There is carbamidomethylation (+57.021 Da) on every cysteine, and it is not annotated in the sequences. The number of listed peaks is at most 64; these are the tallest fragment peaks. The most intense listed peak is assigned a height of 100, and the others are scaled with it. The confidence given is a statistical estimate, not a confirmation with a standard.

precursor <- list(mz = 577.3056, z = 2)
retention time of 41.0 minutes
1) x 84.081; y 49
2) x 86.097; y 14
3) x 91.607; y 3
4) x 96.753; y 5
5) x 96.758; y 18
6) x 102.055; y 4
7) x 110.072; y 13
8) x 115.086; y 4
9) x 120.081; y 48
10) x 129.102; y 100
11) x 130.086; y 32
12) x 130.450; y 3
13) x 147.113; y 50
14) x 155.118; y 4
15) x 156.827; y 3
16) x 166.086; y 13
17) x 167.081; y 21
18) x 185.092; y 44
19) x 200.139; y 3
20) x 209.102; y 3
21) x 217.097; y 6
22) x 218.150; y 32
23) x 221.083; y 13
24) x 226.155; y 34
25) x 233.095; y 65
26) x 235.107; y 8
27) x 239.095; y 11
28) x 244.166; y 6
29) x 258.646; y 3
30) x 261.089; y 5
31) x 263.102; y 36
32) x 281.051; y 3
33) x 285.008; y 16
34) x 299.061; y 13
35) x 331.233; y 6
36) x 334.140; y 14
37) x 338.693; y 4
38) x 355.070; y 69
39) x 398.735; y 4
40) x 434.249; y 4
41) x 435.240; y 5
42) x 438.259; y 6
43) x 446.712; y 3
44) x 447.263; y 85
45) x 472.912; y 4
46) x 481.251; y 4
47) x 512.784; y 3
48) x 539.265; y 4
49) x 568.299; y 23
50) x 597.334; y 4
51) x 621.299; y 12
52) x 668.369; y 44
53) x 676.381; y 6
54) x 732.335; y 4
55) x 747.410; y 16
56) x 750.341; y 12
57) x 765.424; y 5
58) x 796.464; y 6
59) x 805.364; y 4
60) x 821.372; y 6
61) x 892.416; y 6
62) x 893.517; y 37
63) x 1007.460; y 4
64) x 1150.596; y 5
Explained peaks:
ion	m/z
y1-18	129.102
y8^2	447.263
a2	233.095
y1	147.113
imm. K-17	84.081
y6	668.369
y8	893.517
int. PK	226.155
y1-17	130.086
y2	218.150
p-18^2	568.299
imm. L/I	86.097
imm. H	110.072
y3	331.233
y8-18^2	438.259
y7	796.464
int. PKAHEI	676.381
b2	261.089
b7-18	805.364
a1	102.055
b5-18	539.265
y5	597.334
int. PKAH	434.249
y7^2	398.735
y2-18	200.139
y9^2	512.784
int. AH	209.102
Peptide: EMPKAHEIAK - very strong
Modifications: none; Formula: C50H84N14O15S; Calculated monoisotopic mass: 1152.5961 Da; Precursor mass error: +0.4 ppm; Explained intensity: 59%; Bonds covered: 8 of 9; Neutral mass: 1152.597 Da

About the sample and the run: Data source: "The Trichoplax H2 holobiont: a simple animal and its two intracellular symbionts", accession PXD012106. The analysed material came from Trichoplax sp. H2. FASP digestion of pooled Trichoplax (10 or 30 animals), 0.8-3 ug peptide, nanoLC 75 cm C18 column with 460 min gradient, Q Exactive Plus. Recorded for this sample: material: whole animals. The peptides come from proteins digested with trypsin. The experiment used HCD for fragmentation.